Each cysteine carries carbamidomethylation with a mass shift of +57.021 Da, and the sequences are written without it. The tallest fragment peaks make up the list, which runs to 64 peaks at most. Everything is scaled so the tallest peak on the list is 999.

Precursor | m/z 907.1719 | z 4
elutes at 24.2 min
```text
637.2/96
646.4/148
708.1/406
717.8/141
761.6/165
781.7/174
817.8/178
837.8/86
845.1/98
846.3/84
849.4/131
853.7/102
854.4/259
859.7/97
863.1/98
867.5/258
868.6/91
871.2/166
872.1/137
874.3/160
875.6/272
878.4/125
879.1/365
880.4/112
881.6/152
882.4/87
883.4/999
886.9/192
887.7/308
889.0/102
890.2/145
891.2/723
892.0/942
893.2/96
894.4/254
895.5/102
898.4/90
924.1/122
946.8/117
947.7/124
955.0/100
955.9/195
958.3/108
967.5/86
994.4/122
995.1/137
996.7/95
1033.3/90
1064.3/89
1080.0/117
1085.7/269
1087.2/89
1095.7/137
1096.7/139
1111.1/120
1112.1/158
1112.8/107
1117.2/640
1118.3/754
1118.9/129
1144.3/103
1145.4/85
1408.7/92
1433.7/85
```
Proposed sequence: unknown

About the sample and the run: Sampled organism(s): Homo sapiens. Sample details: strain: HEK293T; material: Flag-immunopurified G6PD from cells; genotype: wild-type G6PD; extract: in-gel trypsin digest of G6PD band. Protein cleavage by trypsin. Measured on LTQ Orbitrap (CID). Expect fragment mass errors of up to 0.5 m/z.